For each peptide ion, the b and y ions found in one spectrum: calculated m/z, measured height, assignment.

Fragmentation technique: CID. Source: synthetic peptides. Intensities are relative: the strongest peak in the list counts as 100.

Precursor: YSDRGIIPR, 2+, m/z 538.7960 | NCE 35
[
175.119 : 9.3 [y1+]
251.103 : 2.3 [b2+]
272.172 : 18.6 [y2+]
356.235 : 100.0 [y6++]
385.256 : 11.6 [y3+]
413.748 : 7.0 [y7++]
457.264 : 4.7 [y8++]
498.340 : 9.3 [y4+]
522.231 : 16.3 [b4+]
555.361 : 30.2 [y5+]
692.336 : 7.0 [b6+]
805.420 : 48.8 [b7+]
902.473 : 11.6 [b8+]
]

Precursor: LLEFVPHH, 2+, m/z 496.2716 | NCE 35
[
156.077 : 3.0 [y1+]
227.175 : 53.0 [b2+]
293.136 : 3.0 [y2+]
356.218 : 23.0 [b3+]
383.188 : 16.0 [y6++]
390.188 : 77.0 [y3+]
418.737 : 6.0 [b7++]
439.730 : 11.0 [y7++]
489.257 : 28.0 [y4+]
503.286 : 5.0 [b4+]
602.355 : 29.0 [b5+]
636.325 : 46.0 [y5+]
765.368 : 100.0 [y6+]
878.452 : 5.0 [y7+]
]

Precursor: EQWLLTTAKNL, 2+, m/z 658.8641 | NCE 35
[
246.145 : 32.9 [y2+]
258.108 : 11.0 [b2+]
374.240 : 26.0 [y3+]
444.188 : 13.7 [b3+]
445.277 : 24.7 [y4+]
530.313 : 11.0 [y9++]
536.295 : 5.5 [b9++]
546.325 : 54.8 [y5+]
557.272 : 20.5 [b4+]
593.317 : 47.9 [b10++]
594.343 : 12.3 [y10++]
647.372 : 100.0 [y6+]
670.356 : 17.8 [b5+]
760.456 : 75.3 [y7+]
771.404 : 12.3 [b6+]
872.451 : 5.5 [b7+]
873.540 : 32.9 [y8+]
943.488 : 31.5 [b8+]
1059.620 : 38.4 [y9+]
1071.583 : 24.7 [b9+]
1185.626 : 5.5 [b10+]
1187.678 : 4.1 [y10+]
]

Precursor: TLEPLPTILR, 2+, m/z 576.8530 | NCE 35
[
175.119 : 5.0 [y1+]
215.139 : 61.2 [b2+]
288.203 : 13.7 [y2+]
300.197 : 15.0 [y5++]
344.182 : 78.8 [b3+]
356.739 : 2.5 [y6++]
401.287 : 5.0 [y3+]
405.266 : 32.5 [y7++]
441.234 : 2.5 [b4+]
469.787 : 15.0 [y8++]
502.335 : 6.2 [y4+]
526.329 : 3.8 [y9++]
554.318 : 12.5 [b5+]
599.388 : 27.5 [y5+]
651.371 : 1.2 [b6+]
712.472 : 2.5 [y6+]
752.419 : 2.5 [b7+]
809.524 : 100.0 [y7+]
938.567 : 15.0 [y8+]
]

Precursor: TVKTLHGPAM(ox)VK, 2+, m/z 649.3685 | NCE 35
[
201.123 : 2.0 [b2+]
246.181 : 4.0 [y2+]
329.218 : 6.0 [b3+]
369.219 : 2.0 [b7++]
378.197 : 2.0 [y7++]
393.217 : 4.0 [y3+]
430.266 : 11.0 [b4+]
434.739 : 2.0 [y8++]
453.264 : 1.0 [b9++]
464.254 : 2.0 [y4+]
485.263 : 6.0 [y9++]
526.781 : 9.0 [b10++]
543.350 : 22.0 [b5+]
549.310 : 93.0 [y10++]
561.307 : 18.0 [y5+]
576.316 : 21.0 [b11++]
598.845 : 6.0 [y11++]
618.328 : 100.0 [y6+]
680.409 : 64.0 [b6+]
737.430 : 19.0 [b7+]
755.387 : 71.0 [y7+]
834.483 : 2.0 [b8+]
868.471 : 25.0 [y8+]
905.520 : 16.0 [b9+]
969.519 : 42.0 [y9+]
1052.556 : 9.0 [b10+]
1097.614 : 10.0 [y10+]
1151.624 : 8.0 [b11+]
]

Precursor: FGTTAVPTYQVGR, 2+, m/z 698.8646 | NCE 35
[
459.267 : 2.0 [y4+]
460.253 : 6.0 [y8++]
478.230 : 5.0 [b5+]
577.298 : 21.0 [b6+]
820.431 : 100.0 [y7+]
919.500 : 22.0 [y8+]
990.537 : 5.0 [y9+]
1091.584 : 2.0 [y10+]
1165.589 : 1.0 [b11+]
]

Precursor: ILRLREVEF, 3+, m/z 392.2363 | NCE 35
[
166.086 : 19.0 [y1+]
227.175 : 4.0 [b2+]
383.277 : 7.0 [b3+]
440.790 : 8.0 [b7++]
474.767 : 2.0 [y7++]
505.311 : 100.0 [b8++]
523.240 : 1.0 [y4+]
531.309 : 2.0 [y8++]
]

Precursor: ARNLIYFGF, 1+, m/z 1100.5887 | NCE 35
[
342.188 : 14.3 [b3+]
455.272 : 21.4 [b4+]
533.239 : 7.1 [y4+]
568.357 : 35.7 [b5+]
646.324 : 10.7 [y5+]
731.420 : 57.1 [b6+]
759.408 : 3.6 [y6+]
873.451 : 10.7 [y7+]
878.488 : 46.4 [b7+]
935.510 : 100.0 [b8+]
1029.552 : 10.7 [y8+]
]

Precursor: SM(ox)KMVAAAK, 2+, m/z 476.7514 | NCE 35
[
147.113 : 20.8 [y1+]
218.150 : 16.7 [y2+]
235.075 : 33.3 [b2+]
289.187 : 16.7 [y3+]
295.670 : 2.1 [y6++]
359.718 : 22.9 [y7++]
360.224 : 35.4 [y4+]
363.170 : 10.4 [b3+]
368.180 : 14.6 [b7++]
403.699 : 16.7 [b8++]
433.235 : 35.4 [y8++]
459.293 : 100.0 [y5+]
494.210 : 12.5 [b4+]
590.333 : 66.7 [y6+]
593.279 : 16.7 [b5+]
664.316 : 10.4 [b6+]
718.428 : 77.1 [y7+]
735.353 : 37.5 [b7+]
806.390 : 37.5 [b8+]
]

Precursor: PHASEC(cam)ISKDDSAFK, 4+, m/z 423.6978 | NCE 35
[
197.098 : 1.0 [b4++]
235.119 : 5.0 [b2+]
261.619 : 13.0 [b5++]
270.805 : 3.0 [y7+++]
294.181 : 5.0 [y2+]
306.156 : 2.0 [b3+]
337.496 : 9.0 [b9+++]
341.656 : 24.0 [y6++]
365.218 : 7.0 [y3+]
375.838 : 2.0 [b10+++]
390.854 : 27.0 [y10+++]
393.188 : 4.0 [b4+]
398.176 : 8.0 [b7++]
405.703 : 5.0 [y7++]
433.868 : 4.0 [y11+++]
441.692 : 1.0 [b8++]
443.191 : 3.0 [b12+++]
449.219 : 100.0 [y8++]
452.250 : 3.0 [y4+]
462.878 : 3.0 [y12+++]
486.557 : 1.0 [y13+++]
505.761 : 97.0 [y9++]
522.231 : 10.0 [b5+]
585.777 : 20.0 [y10++]
620.767 : 5.0 [b11++]
664.283 : 6.0 [b12++]
682.304 : 13.0 [y6+]
]

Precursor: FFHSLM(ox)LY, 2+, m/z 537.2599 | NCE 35
[
182.081 : 27.0 [y1+]
295.144 : 42.0 [b2+]
390.191 : 10.0 [y6++]
432.203 : 6.0 [b3+]
442.201 : 9.0 [y3+]
446.723 : 100.0 [b7++]
519.235 : 5.0 [b4+]
555.285 : 2.0 [y4+]
632.319 : 7.0 [b5+]
642.317 : 2.0 [y5+]
779.354 : 72.0 [b6+]
892.439 : 83.0 [b7+]
]